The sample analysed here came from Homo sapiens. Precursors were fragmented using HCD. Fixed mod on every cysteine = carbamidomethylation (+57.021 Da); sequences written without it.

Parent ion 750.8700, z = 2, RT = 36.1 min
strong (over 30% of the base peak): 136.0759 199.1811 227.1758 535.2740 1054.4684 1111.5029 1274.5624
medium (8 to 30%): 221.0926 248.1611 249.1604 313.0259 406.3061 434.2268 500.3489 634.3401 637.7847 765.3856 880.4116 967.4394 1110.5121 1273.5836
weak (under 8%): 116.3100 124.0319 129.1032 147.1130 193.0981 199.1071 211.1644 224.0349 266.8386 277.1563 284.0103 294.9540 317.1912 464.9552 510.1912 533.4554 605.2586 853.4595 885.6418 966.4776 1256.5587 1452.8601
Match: ILYGSSN[+0.9840]MVTGETK (confidence 99%)
Theoretical neutral mass: 1499.7178 Da
Explained intensity: 79%
Protein match: Synaptic vesicle membrane protein VAT-1 homolog-like (VAT1L, Q9HCJ6)
Location: 273-286
Species: Homo sapiens
Peak identities: 199.1811 -> a2+, 1274.5624 -> y12+, 227.1758 -> b2+, 1111.5029 -> y11+, 136.0759 -> Y immonium, 535.2740 -> y5+, 1054.4684 -> y10+, 634.3401 -> y6+, 434.2268 -> y4+, 637.7847 -> y12++, 967.4394 -> y9+, 765.3856 -> y7+, 221.0926 -> int YG, 248.1611 -> y2+, 880.4116 -> y8+, 249.1604 -> int LY-CO, 1256.5587 -> y12-H2O+, 193.0981 -> int YG-CO, 277.1563 -> int LY, 147.1130 -> y1+, 129.1032 -> y1-H2O+